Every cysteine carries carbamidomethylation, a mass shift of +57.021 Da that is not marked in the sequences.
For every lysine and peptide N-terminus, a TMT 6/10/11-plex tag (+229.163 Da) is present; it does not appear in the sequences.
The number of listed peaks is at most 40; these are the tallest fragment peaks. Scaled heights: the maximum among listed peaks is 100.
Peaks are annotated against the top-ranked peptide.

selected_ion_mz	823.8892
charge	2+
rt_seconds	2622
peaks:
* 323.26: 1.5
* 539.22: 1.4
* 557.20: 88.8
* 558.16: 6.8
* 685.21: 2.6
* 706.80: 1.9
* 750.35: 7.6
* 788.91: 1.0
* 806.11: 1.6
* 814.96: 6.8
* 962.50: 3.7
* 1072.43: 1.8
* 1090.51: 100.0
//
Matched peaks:
- 557.20: y_5
- 685.21: y_6 +Q
- 962.50: b_7
- 1090.51: b_8 +Q
- 539.22: y_5-H2O
- 1072.43: b_8-H2O
- 814.96: precursor-H2O++
- 558.16: y_5 M+1
Best candidate: TSDVNDTQPPQSE
P(correct): 0.60
Observed mass: 1645.764 Da

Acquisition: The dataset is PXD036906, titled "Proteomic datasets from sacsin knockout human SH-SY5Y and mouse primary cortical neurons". This one is from Mus musculus. Cleavage enzyme: trypsin. The peptide ions were fragmented by CID. The fragment scans are low resolution (about ±0.5 m/z).